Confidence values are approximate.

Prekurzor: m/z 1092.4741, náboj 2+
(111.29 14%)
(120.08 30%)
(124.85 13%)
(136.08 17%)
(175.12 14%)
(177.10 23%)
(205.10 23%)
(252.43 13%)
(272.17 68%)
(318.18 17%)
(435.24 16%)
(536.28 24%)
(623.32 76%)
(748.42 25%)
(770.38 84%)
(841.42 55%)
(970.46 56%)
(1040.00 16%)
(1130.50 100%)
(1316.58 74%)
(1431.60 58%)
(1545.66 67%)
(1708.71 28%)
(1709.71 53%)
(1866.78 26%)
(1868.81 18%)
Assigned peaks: y1 175.12, y2 272.17, y3 435.24, y4 536.28, y5 623.32, y6 770.38, y7 841.42, y8 970.46, y9 1130.50, y10 1316.58, y11 1431.60, y12 1545.66, y13 1708.71, y15 1866.78, b2 205.10, b3 318.18, a2 177.10, imm. F 120.08, imm. Y 136.08, y13 13C 1709.71
Proposed peptide: GFIGTYNDWC[+57.0215]EAFSTYPR
P(correct): 99%
Modifications: carbamidomethylation on C10 | Elemental formula: C100H134N24O30S | Calculated monoisotopic mass: 2182.9418 Da | Precursor mass error: -3.7 ppm | Share of listed intensity explained: 90% | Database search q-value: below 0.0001 | From protein: Methyltransferase (A0A3Q7HLF8) | Protein's organism: Solanum lycopersicum | Neutral mass: 2182.934 Da | Order not fixed by the main ion series: G1-F2, G4-T5

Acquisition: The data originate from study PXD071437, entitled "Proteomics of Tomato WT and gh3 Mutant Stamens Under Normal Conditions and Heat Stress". organism=Solanum lycopersicum. Sample details: strain: Micro-Tom; material: stamens from 10 mm floral buds. Digest: trypsin. Acquisition was done on Q Exactive.